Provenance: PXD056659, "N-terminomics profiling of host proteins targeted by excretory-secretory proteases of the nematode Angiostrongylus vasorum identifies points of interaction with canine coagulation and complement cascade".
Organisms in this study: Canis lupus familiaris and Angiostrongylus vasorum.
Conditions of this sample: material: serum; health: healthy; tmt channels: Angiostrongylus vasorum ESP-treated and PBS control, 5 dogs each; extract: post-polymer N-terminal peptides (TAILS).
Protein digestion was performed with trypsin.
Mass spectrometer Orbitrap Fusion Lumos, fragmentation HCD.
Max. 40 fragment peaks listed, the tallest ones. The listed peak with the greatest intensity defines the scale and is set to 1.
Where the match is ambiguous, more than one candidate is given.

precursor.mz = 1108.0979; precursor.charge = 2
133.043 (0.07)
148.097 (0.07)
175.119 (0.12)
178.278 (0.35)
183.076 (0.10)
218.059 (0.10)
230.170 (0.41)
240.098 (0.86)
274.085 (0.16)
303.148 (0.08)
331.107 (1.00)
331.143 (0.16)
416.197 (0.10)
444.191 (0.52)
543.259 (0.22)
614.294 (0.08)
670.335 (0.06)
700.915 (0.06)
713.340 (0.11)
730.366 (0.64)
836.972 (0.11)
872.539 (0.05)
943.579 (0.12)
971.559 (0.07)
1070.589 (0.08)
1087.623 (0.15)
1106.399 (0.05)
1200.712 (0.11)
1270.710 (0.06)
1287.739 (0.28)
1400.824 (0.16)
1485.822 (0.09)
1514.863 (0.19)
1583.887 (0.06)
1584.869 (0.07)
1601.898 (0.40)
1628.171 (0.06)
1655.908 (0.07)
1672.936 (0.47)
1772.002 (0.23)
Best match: [Acetyl]-AC[Carbamidomethyl]GLVASNLSLK[TMT6plex]PGQC[Carbamidomethyl]LR
Conf.: almost certain
Runners-up: nothing close
Chemical formula: C91[13C]4H164N27[15N]O28S2 | Matched intensity: 78% | Bonds covered: 12 of 17 | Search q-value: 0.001 | Order not fixed by the main ion series: A1-C2, P13-L17
Matched peaks: 133.043 (immonium C(cam)), 175.119 (y(1)), 218.059 (int. C[Carbamidomethyl]G), 230.170 (cleaved tag), 274.085 (b(2)), 331.107 (b(3)), 331.143 (int. C[Carbamidomethyl]GL), 416.197 (a(4)), 444.191 (b(4)), 543.259 (b(5)), 614.294 (b(6)), 700.915 (y(10)++), 713.340 (y(6)-NH3), 730.366 (y(6)), 836.972 (y(13)++), 971.559 (y(16)++), 1070.589 (y(7)-NH3), 1087.623 (y(7)), 1200.712 (y(8)), 1270.710 (y(9)-NH3), 1287.739 (y(9)), 1400.824 (y(10)), 1485.822 (b(12)), 1514.863 (y(11)), 1583.887 (y(12)-H2O), 1584.869 (y(12)-NH3), 1601.898 (y(12)), 1655.908 (y(13)-NH3), 1672.936 (y(13)), 1772.002 (y(14))